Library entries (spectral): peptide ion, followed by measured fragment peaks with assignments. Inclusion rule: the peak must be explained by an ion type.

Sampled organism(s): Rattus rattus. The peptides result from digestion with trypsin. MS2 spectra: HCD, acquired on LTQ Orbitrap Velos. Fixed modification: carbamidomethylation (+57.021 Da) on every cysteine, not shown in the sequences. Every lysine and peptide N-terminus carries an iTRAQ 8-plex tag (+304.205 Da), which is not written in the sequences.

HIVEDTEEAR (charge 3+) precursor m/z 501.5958
102.06,7 = E immonium
110.07,81 = H immonium
158.09,18 = y1-NH3
175.12,45 = y1
199.07,6 = internal DT-H2O
217.08,6 = internal DT
221.64,61 = b1++
229.13,7 = y2-NH3
231.10,10 = internal TE
246.16,41 = y2
278.18,7 = b2++
305.21,19 = tag ion
375.20,14 = y3
414.27,40 = a1
442.27,100 = b1
605.29,36 = y5
720.32,14 = y6
831.35,6 = y7-H2O
849.36,17 = y7
948.43,14 = y8
Probability: 0.99

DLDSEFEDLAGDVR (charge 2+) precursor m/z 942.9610
158.09,11 = y1-NH3
175.12,41 = y1
201.12,4 = internal LD-CO
217.08,3 = internal SE
229.12,4 = internal LD
244.09,5 = internal AGD
245.08,3 = internal ED
257.16,12 = y2-NH3
274.19,100 = y2
277.12,4 = internal EF
357.18,3 = internal DLAG
392.15,8 = internal FED
420.24,51 = b1
505.33,3 = a2
533.32,5 = b2
630.36,18 = y6
648.35,15 = b3
735.38,2 = b4
745.38,3 = y7
836.42,2 = a5
846.41,2 = b5-H2O
864.42,8 = b5
Probability: 0.99